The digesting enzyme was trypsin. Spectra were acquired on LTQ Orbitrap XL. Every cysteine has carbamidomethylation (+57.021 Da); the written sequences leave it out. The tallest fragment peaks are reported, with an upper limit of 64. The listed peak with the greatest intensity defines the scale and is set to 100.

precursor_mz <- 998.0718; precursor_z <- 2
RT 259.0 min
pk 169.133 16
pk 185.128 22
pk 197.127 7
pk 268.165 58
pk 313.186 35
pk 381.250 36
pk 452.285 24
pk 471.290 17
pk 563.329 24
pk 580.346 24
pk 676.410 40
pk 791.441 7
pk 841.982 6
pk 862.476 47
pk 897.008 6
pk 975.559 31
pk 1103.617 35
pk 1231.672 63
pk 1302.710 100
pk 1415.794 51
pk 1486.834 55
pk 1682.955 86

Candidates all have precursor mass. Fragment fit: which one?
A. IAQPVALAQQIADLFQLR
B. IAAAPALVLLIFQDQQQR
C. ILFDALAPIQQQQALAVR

A.

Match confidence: 99%
Annotation: {"internal PV-CO": 169.13, "b2": 185.13, "internal PV": 197.13, "internal PVA": 268.17, "b3": 313.19, "internal PVAL": 381.25, "internal PVALA": 452.29, "y4": 563.33, "b6": 580.35, "y5": 676.41, "y6": 791.44, "y15++": 841.98, "y7": 862.48, "y16-H2O++": 897.01, "y8": 975.56, "y9": 1103.62, "y10": 1231.67, "y11": 1302.71, "y12": 1415.79, "y13": 1486.83, "y15": 1682.96}